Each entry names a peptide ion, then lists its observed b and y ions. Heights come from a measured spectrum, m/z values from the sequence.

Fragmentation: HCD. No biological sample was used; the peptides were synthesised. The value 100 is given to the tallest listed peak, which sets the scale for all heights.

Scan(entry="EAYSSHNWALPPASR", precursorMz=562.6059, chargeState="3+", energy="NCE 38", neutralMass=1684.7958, masses=[175.119,201.087,215.624,262.151,264.150,333.188,430.241,527.294,640.378,711.415,789.316,897.494,1011.537,1046.433], heights=[20,4,8,4,22,7,59,100,15,11,5,5,6,2], assignment=["y1","b2","y4++","y2","y5++","y3","y4","y5","y6","y7","b7","y8","y9","b9"])

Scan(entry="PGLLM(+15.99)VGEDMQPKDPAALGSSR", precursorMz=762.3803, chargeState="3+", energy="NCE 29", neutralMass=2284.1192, masses=[155.081,175.119,268.166,381.250,406.204,501.272,528.285,549.799,679.348,736.862,758.416,764.363,801.383,829.894,873.442,879.428,883.926,928.444,1009.488,1066.030,1094.541,1098.590], heights=[56,51,48,16,13,24,9,32,13,11,100,23,40,29,45,35,25,27,21,19,25,42], assignment=["b2","y1","b3","b4","y4","y10++","b5","y11++","y13++","y14++","y8","b14++","y15++","y16++","y9","y17++","b17++","b9","y19++","y20++","y21++","y11"])

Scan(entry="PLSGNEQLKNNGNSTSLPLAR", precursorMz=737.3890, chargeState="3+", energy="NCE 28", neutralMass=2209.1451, masses=[175.119,211.144,228.650,246.156,298.176,355.198,359.240,456.293,469.241,541.285,569.377,598.283,622.323,626.818,656.409,683.839,686.371,727.355,742.913,757.457,777.879,806.942,821.395,839.426,844.489,871.463,877.937,928.485,956.995,958.532,967.521,983.005,1000.511,1015.553,1057.053,1129.596,1195.607,1243.639,1371.734,1484.818], heights=[14,58,5,5,20,4,3,76,6,4,17,15,1,5,38,10,21,9,14,28,2,10,4,15,36,10,2,7,17,13,5,3,100,16,21,10,1,13,4,1], assignment=["y1","b2","y4++","y2","b3","b4","y3","y4","b5","b10++","y5","b6","y12++","b12++","y6","b13++","y13++","b14++","y14++","y7","b15++","y15++","b16++","b8","y8","y16++","b17++","y17++","y18++","y9","b9","b19++","y19++","y10","y20++","y11","b11","y12","y13","y14"])

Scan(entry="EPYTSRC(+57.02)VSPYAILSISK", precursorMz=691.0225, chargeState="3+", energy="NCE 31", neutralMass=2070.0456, masses=[147.113,234.145,347.229,434.261,496.295,539.811,547.345,660.429,706.319,731.466,747.411,790.927,841.451,894.529,922.982,991.582,1078.614,1080.478], heights=[9,33,14,44,61,7,57,44,3,92,2,17,23,44,19,100,20,5], assignment=["y1","y2","y3","y4","y9++","y10++","y5","y6","b12++","y7","y13++","y14++","y15++","y8","y16++","y9","y10","b9"])

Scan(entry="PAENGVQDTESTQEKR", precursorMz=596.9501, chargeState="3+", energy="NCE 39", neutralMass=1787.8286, masses=[169.097,175.119,298.140,303.214,374.701,412.183,432.257,469.204,547.260,560.315,568.273,661.363,696.331,748.395,877.437,978.485,1093.512,1221.571], heights=[55,61,39,50,10,13,16,37,12,25,30,41,18,100,51,51,40,32], assignment=["b2","y1","b3","y2","y6++","b4","y3","b5","y9++","y4","b6","y5","b7","y6","y7","y8","y9","y10"])

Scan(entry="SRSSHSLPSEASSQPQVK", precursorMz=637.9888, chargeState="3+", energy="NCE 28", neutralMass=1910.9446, masses=[147.113,278.135,321.651,378.193,426.720,470.236,471.293,534.757,555.263,570.276,579.293,599.351,613.792,635.836,642.295,686.383,721.337,755.379,773.415,833.893,834.913,844.452,883.427,973.495,1060.527,1157.580], heights=[5,5,45,37,8,9,20,24,7,25,100,2,4,7,9,9,8,90,27,2,5,23,7,11,16,38], assignment=["y1","b5++","b6++","b7++","b8++","b9++","y4","b10++","b5","b11++","y11++","y5","b12++","y12++","b6","y6","b14++","b7","y7","b16++","y16++","y8","b17++","y9","y10","y11"])

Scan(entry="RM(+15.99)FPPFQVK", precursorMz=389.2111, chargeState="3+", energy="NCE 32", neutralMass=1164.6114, masses=[147.113,152.576,226.110,246.181,261.158,304.144,358.211,374.240,451.212,521.308,548.265,618.361,715.414], heights=[56,4,4,15,5,57,9,5,100,18,3,45,8], assignment=["y1","b2++","b3++","y2","y4++","b2","y6++","y3","b3","y4","b4","y5","y6"])

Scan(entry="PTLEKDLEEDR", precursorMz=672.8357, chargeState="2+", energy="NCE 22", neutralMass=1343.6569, masses=[175.119,199.108,290.146,441.234,517.243,548.231,569.329,573.786,624.309,661.315,684.356,776.342,904.437,926.483,1033.480,1055.526,1146.564,1170.552], heights=[51,25,35,49,19,18,34,100,71,56,28,69,73,26,55,29,42,30], assignment=["y1","b2","y2","b4","y8++","y4","b5","y9++","y10++","y5","b6","y6","y7","b8","y8","b9","y9","b10"])

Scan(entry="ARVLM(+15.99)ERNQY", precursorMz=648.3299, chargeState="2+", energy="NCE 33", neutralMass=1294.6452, masses=[182.081,228.146,327.214,424.183,436.742,440.298,493.764,557.793,580.284,587.333,709.326,716.376,856.362,969.446,1068.514], heights=[28,75,21,13,32,69,52,60,100,67,65,40,40,65,53], assignment=["y1","b2","b3","y3","b7++","b4","b8++","b9++","y4","b5","y5","b6","y6","y7","y8"])

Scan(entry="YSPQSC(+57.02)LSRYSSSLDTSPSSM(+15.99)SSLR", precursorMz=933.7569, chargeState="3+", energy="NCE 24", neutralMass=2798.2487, masses=[251.103,440.713,484.229,696.334,783.367,808.872,866.386,880.419,916.910,960.426,967.451,982.455,1068.499,1079.494,1119.012,1162.528,1183.526,1275.084,1296.610], heights=[7,35,7,6,9,6,13,100,13,14,20,8,26,5,6,16,27,19,6], assignment=["b2","y8++","y9++","y6","y7","b14++","b15++","y8","b16++","b17++","y9","y18++","y10","b9","y20++","y21++","y11","y23++","y12"])

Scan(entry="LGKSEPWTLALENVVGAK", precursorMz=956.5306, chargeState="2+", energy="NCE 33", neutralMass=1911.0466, masses=[147.113,171.113,218.150,275.171,299.208,374.240,386.240,473.308,515.282,587.351,598.837,612.335,699.393,716.394,720.380,798.414,829.478,871.478,899.462,899.989,900.515,1012.546,1013.599,1083.583,1114.647,1196.667,1300.726,1325.710,1397.779,1526.821,1613.853], heights=[15,3,8,45,24,29,27,7,76,21,3,3,4,17,3,7,27,12,9,3,49,13,26,9,23,4,12,3,100,4,10], assignment=["y1","b2","y2","y3","b3","y4","b4","y5","b5","y6","b11++","b6","y13++","y7","b13++","b7","y8","y16++","b8","y17++","y9","b9","y10","b10","y11","b11","y12","b12","y13","y14","y15"])

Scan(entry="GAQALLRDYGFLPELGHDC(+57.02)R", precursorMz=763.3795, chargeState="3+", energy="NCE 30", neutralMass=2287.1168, masses=[129.066,175.119,257.124,294.121,322.632,328.162,335.150,379.174,443.695,450.177,492.222,523.275,548.764,587.235,596.809,644.257,757.341,825.458,867.904,924.446,977.495,980.989,983.436,988.521,1016.507,1045.542,1096.520,1192.611,1243.589,1305.695], heights=[4,6,7,5,9,5,32,7,4,8,87,5,12,10,11,28,25,8,5,10,4,7,100,5,17,21,7,51,4,44], assignment=["b2","y1","b3","y4++","y5++","b4","y2","y6++","y7++","y3","y8++","b10++","y9++","y4","b11++","y5","y6","b8","y14++","y15++","b18++","y16++","y8","b9","y17++","b10","y9","b11","y10","b12"])